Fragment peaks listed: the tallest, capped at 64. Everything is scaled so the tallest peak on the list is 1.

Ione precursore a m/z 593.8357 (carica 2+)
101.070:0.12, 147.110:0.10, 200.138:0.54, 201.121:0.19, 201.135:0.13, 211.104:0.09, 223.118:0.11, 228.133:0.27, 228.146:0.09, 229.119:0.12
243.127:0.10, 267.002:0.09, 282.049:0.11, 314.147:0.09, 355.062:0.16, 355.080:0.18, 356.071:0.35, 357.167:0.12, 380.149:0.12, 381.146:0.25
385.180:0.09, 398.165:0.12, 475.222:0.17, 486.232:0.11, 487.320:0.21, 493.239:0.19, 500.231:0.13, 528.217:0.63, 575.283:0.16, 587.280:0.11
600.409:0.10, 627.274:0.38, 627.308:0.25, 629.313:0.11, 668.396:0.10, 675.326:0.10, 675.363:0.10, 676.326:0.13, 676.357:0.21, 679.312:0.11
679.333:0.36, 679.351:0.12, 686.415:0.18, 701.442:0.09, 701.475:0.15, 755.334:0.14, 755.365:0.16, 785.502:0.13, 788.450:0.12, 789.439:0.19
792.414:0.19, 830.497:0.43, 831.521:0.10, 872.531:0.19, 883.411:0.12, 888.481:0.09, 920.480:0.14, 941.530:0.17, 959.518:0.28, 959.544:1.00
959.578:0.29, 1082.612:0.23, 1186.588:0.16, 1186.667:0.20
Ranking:
  NLEETINLIK (0.99)
Formula: C52H91N13O18; Calculated mass: 1185.6605 Da; Cleavages seen: 6 of 9; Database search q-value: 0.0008; Residues the ladder does not order: N1-L2, N7-I9
What each peak is:
  147.110 y1
  200.138 a2
  211.104 b2-NH3
  228.133 b2
  487.320 y4
  600.409 y5
  701.442 y6
  830.497 y7
  941.530 y8-H2O
  959.544 y8
  1186.667 precursor

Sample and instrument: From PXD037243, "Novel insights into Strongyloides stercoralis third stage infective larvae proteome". Derived from Strongyloides stercoralis. The study characterises the proteome of Strongyloides stercoralis infective third-stage larvae (iL3) cultured from the stool of an infected person. Identified proteins were annotated by GO and InterPro terms and screened for low homology and predicted B-cell epitopes to propose serodiagnostic candidates. There is no comparison between conditions. Sample details: material: infective third-stage larvae (iL3); time: 3 days agar plate culture; extract: RapiGest SF in TEAB lysate, tryptic digest. Protease: trypsin. Source instrument: TripleTOF 5600.